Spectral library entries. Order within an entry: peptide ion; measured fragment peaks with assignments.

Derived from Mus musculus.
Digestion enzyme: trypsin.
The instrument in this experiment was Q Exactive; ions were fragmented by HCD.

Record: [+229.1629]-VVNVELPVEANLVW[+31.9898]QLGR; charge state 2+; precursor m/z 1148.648
110.072 1
112.087 1 imm. R-NH3
146.060 1
158.092 1 y1-NH3
169.133 7 int(PV-CO)
173.149 1
174.055 4
175.119 6 y1
175.156 4
176.160 5
186.153 3
188.103 2
188.111 1
188.159 10
197.128 6 int(PV)
202.050 4
214.119 1 int(VN)
219.076 2
229.167 1
229.186 1
230.158 2
230.170 100 whole tag
301.243 35 a1
318.144 1 int(VW[+31.9898])
326.171 6 int(PVE)
328.254 1
329.218 1
329.238 61 b1
330.108 4
345.224 3 y3
347.135 2 int(W[+31.9898]Q)
397.209 1 int(PVEA)
400.313 6 a2
428.307 27 b2
473.283 3 y4
494.223 1
497.329 1
511.250 5 int(PVEAN)
514.354 5 a3
542.316 1
542.350 51 b3
613.424 13 a4
624.332 2 int(PVEANL)
641.418 19 b4
674.325 18 y5-NH3
691.350 2 y5
742.464 7 a5
753.439 1 b5-NH3
754.437 1
770.461 39 b5
855.548 3 a6
883.544 15 b6
1081.675 1
1088.588 6 y9
1140.637 1
1218.635 1
1413.749 12 y12
1414.751 16 y12 M+1
1526.822 3 y13
1527.828 3 y13 M+1
1656.866 1
1755.936 1
1968.035 1
1969.064 1
Certainty: high, 90%

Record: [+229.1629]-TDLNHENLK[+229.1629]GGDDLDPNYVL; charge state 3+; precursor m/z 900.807
102.056 6 imm. E
110.072 83 imm. H
115.087 4
119.050 4
120.081 16
125.071 4
136.076 42 imm. Y
167.082 15
173.129 4
175.119 20
176.160 11
184.108 4
185.165 5
188.160 11
195.077 4
212.103 46
221.103 5
222.124 18
230.170 100 whole tag
249.099 13
250.119 25
267.109 5
329.239 4
330.145 5
331.219 10 b1
358.229 14
359.213 5
375.166 22 int(PNY)
376.276 31
378.142 4
391.723 11
397.207 5 b5-NH3 2+
405.720 15 b5 2+
433.298 35
444.275 5
446.245 50 b2
464.214 4
470.241 28 b6 2+
471.315 4
503.283 5
508.626 10
508.959 12
527.265 17 b7 2+
527.636 5
536.308 4
539.340 9
544.330 4
559.332 10 b3
562.341 33
570.306 4
576.356 4
579.306 6
583.803 4 b8 2+
586.342 21
600.855 9
617.650 18
623.323 22
623.658 33
661.688 5
661.840 4
662.327 21
673.372 54 b4
682.462 4
688.014 5
689.877 4
691.383 32
693.687 21
699.359 37
699.695 72
708.892 25
712.354 6
762.933 4
763.434 10
770.061 4
810.429 6 b5
815.449 4
828.446 12
829.457 18
864.977 11
876.968 10 b12 2+
892.962 4
897.843 9
908.995 11
926.481 3
929.505 4
930.487 6
934.484 27 b13 2+
939.475 4 b6
942.471 4
1030.060 5
1040.027 12 b15-NH3 2+
1043.551 4
1048.539 40 b15 2+
1094.584 5
1157.599 10
1286.658 4
1431.403 4
2145.735 4
2150.343 4
2764.760 4
Certainty: very high, 99%

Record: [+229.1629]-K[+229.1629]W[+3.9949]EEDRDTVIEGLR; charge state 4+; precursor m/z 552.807
102.055 9 imm. E
112.087 20 imm. R-NH3
115.087 18
116.071 15
140.082 5
143.118 9
146.060 7
156.113 5
157.109 6 y1-H2O
158.092 39 y1-NH3
174.055 10
175.119 100 y1
176.159 5
188.160 8
230.170 61 whole tag
255.109 7
255.145 9
271.177 7 y2-NH3
272.136 5 int(DR)
272.171 70
280.220 15
290.145 5
294.217 6 b1 2+
300.155 6 int(IEG)
301.244 5
302.731 36
310.187 7
326.183 5
328.198 8 y3-NH3
329.198 9
329.238 9
345.224 54 y3
367.229 5
369.211 6
380.747 5
389.254 10 b2 2+
430.302 6
436.243 6 b6 3+
439.779 11
442.247 7
444.265 27
447.328 7
450.591 5
453.776 19 b3 2+
456.256 6 y4-H2O
474.267 24 y4
474.586 20 b7 3+
484.790 6
498.787 5
498.936 9
504.299 12
508.266 5 b8 3+
517.282 5
518.297 16 b4 2+
529.801 19 y9 2+
531.637 13
531.968 16
540.308 5
541.627 5
542.052 6
569.656 5
569.842 5
569.989 8
575.322 12
575.811 32 b5 2+
578.987 7 b10 3+
587.311 13 y10 2+
587.349 32 y5
621.999 8 b11 3+
640.364 5
641.005 9 b12 3+
641.339 15 b12 3+ M+1
647.372 7
647.872 8
661.370 12
661.871 14
679.025 8
681.356 5
681.860 5
684.030 7
684.364 17
684.698 24
686.421 10 y6
694.359 5
702.861 15 b7-NH3 2+
744.377 6
744.878 8
753.379 5 b8-NH3 2+
753.887 5 b8-NH3 2+ M+1
787.466 16 y7
797.437 5
802.872 5
803.377 6
850.480 5
878.470 9
902.494 11 y8
936.515 6
938.971 5
961.010 5 b12 2+
993.489 7
Certainty: high, 90%